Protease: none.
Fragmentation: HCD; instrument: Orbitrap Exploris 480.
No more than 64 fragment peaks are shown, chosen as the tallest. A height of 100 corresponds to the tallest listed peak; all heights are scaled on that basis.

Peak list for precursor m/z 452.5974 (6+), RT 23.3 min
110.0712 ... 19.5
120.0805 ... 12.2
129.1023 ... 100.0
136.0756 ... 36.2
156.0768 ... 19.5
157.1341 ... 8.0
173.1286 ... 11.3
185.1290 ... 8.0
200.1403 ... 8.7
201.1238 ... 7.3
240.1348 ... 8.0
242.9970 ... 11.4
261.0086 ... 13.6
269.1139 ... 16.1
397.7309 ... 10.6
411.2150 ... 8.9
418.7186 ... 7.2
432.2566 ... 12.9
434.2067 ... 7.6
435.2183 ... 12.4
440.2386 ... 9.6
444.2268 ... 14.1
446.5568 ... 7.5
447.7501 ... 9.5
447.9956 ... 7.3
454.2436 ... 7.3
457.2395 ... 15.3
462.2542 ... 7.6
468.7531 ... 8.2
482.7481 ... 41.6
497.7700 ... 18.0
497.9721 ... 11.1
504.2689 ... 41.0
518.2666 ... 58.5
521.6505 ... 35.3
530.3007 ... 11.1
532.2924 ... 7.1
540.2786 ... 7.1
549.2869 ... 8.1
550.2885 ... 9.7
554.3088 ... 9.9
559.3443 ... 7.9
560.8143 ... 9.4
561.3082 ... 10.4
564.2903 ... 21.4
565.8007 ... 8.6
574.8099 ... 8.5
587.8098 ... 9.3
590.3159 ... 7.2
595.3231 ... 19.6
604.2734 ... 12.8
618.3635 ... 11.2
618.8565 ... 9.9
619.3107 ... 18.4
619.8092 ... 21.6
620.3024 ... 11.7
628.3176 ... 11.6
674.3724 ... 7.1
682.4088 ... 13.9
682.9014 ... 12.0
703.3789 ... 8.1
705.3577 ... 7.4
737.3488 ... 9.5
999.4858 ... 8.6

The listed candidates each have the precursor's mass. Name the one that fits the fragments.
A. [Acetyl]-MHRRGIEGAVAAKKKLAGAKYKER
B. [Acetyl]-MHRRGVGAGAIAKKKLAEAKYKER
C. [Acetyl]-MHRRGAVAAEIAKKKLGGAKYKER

B
b and y ions matched: 3 for A, 17 for B and 3 for C.

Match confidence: very strong, 99%
Peak identities:
mz,ion
110.0712,H immonium
136.0756,Y immonium
397.7309,y6++
418.7186,b7++
432.2566,y3
454.2436,b8++
462.2542,y7++
482.7481,b9++
497.7700,y8++
497.9721,y12+++
518.2666,b10++
521.6505,y13+++
554.3088,y9++
559.3443,y14+++
565.8007,b11-H2O++
574.8099,b11++
595.3231,y4
618.3635,y10++
674.3724,b13++
682.4088,y11++